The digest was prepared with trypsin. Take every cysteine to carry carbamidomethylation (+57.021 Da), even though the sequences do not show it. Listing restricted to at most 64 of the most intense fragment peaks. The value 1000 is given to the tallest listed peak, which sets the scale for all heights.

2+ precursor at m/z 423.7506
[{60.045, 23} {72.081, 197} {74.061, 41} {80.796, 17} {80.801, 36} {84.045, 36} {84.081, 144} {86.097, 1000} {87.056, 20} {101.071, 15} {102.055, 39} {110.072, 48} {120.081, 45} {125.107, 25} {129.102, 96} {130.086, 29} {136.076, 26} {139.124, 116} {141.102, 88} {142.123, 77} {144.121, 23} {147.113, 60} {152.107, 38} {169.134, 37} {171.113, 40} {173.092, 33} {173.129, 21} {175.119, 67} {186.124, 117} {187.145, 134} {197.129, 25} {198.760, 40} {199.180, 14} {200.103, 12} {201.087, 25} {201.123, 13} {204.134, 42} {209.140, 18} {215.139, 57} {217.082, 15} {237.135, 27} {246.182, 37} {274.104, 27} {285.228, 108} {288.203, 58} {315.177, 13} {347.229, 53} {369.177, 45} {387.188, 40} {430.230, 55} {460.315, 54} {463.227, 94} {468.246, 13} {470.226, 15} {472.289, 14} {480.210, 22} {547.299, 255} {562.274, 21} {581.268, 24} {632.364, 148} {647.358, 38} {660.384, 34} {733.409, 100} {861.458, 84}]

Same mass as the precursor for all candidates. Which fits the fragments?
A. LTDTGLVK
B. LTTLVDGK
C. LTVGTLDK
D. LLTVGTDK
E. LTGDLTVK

Answer E: LTGDLTVK.

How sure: very high
Annotation:
y1 +K: 147.11
y2 +V: 246.18
y3 +T: 347.23
y4 +L: 460.32
y6 +GD: 632.36
y7 +T: 733.41
b2 +LT: 215.14
b4 +GD: 387.19
y1-H2O: 129.10
y1-NH3: 130.09
b2-H2O: 197.13
b4-H2O: 369.18
a2: 187.15
internal TV-CO: 173.13
internal TV: 201.12
internal TGD: 274.10
Imm-V: 72.08
Imm-T: 74.06
Imm-K-NH3: 84.08
Imm-L/I: 86.10